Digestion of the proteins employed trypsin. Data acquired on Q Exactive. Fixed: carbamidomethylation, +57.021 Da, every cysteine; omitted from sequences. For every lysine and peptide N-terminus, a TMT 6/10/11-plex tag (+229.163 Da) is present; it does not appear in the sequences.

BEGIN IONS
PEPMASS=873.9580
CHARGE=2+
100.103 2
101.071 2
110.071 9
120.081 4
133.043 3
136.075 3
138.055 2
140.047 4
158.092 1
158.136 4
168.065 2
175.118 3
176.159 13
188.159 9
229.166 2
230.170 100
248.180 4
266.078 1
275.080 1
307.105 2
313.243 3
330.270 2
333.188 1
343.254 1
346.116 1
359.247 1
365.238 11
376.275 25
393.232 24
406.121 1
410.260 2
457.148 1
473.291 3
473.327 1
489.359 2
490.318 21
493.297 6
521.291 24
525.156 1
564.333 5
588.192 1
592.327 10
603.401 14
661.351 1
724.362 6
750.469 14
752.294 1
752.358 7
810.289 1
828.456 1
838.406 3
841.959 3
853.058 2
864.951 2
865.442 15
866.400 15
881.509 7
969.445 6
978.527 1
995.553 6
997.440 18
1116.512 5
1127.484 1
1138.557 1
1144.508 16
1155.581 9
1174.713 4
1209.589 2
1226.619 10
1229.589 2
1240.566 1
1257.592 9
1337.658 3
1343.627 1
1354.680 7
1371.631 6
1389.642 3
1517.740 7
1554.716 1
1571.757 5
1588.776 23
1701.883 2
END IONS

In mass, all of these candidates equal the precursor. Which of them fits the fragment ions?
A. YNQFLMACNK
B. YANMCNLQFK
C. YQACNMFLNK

C.

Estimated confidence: confident
Matched peaks: 101.071 immonium Q, 120.081 immonium F, 133.043 immonium C(cam), 136.075 immonium Y, 230.170 whole tag, 275.080 internal-CN, 346.116 internal-ACN, 359.247 y1-17, 365.238 a1, 376.275 y1, 393.232 b1, 406.121 internal-CNM, 473.291 y2-17, 490.318 y2, 493.297 a2, 521.291 b2, 564.333 a3, 592.327 b3, 603.401 y3, 724.362 a4, 750.469 y4, 752.358 b4, 838.406 a5, 864.951 precursor-18(2+), 865.442 precursor-17(2+), 866.400 b5, 881.509 y5, 969.445 a6, 978.527 y6-17, 995.553 y6, 997.440 b6, 1116.512 a7, 1127.484 b7-17, 1138.557 y7-17, 1144.508 b7, 1155.581 y7, 1209.589 y8-17, 1226.619 y8, 1229.589 a8, 1240.566 b8-17, 1257.592 b8, 1337.658 y9-17, 1354.680 y9, 1371.631 b9